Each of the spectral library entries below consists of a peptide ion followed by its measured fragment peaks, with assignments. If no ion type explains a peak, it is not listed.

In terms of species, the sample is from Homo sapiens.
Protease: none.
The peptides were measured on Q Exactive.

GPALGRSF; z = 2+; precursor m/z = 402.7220
120.0794 1 Imm-F
127.0868 28 a2
141.1023 3 int PA-CO
155.0817 29 b2
169.0974 3 int PA
198.1237 4 a3
226.1185 23 b3
253.1187 1 y2
311.2069 5 a4
327.2139 2 int LGR
339.2054 1 b4
392.1951 1 y3-NH3
398.2491 2 int ALGR
466.2412 59 y4
561.3176 1 y5-H2O
579.3248 59 y5
650.3615 100 y6
747.4159 15 y7
How sure: 0.99

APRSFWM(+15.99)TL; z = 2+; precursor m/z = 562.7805
132.1020 13 y1
141.1020 2 a2
159.0914 11 Imm-W
215.1390 11 y2-H2O
233.1492 36 y2
325.1990 4 b3
362.1750 11 y3-H2O
380.1840 2 y3
412.2291 3 b4
518.2548 2 y8-H2O^2
531.3002 12 a5
559.2991 21 b5
674.3411 8 int PRSFW
717.3868 45 a6
745.3771 100 b6
821.3748 15 int PRSFWM(+15.99)
828.4128 74 b7-CH4SO
864.4182 7 a7
892.4124 87 b7
929.4606 16 b8-CH4SO
956.4616 2 y7
965.4619 5 a8
975.4496 12 b8-H2O
993.4619 20 b8
How sure: 0.99

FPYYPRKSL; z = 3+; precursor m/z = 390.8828
132.1020 2 y1
136.0757 13 Imm-Y
217.1339 4 a2
219.1348 2 y2
233.1282 30 int PY-CO
245.1300 2 b2
254.1623 1 int PR
261.1230 23 int PY
299.1385 14 int YY-CO
300.6958 4 y5^2
327.1354 2 int YY
424.1857 4 int PYY
503.3378 1 y4
503.7806 1 y8-NH3^2
545.3221 1 int YPRK
582.3799 1 y5-H2O
583.3616 2 y5-NH3
600.3824 66 y5
746.4242 2 y6-NH3
763.4495 71 y6
805.4413 3 int PYYPRK
909.4904 1 y7-NH3
926.5088 75 y7
1005.5506 3 y8-H2O
1023.5615 100 y8
1170.6339 2 prec
How sure: 0.99

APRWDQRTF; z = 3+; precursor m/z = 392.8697
166.0859 1 y1
254.1609 3 int PR
423.2335 2 y3
458.2103 1 int RWD
534.2668 3 y4-NH3
544.2753 2 y8-H2O^2
551.2937 12 y4
555.2662 14 int PRWD
666.3170 2 y5
839.4253 3 int PRWDQR
852.3958 3 y6
991.4719 3 y7-NH3
1008.4999 14 y7
1088.5304 17 y8-NH3
1105.5532 100 y8
How sure: 0.99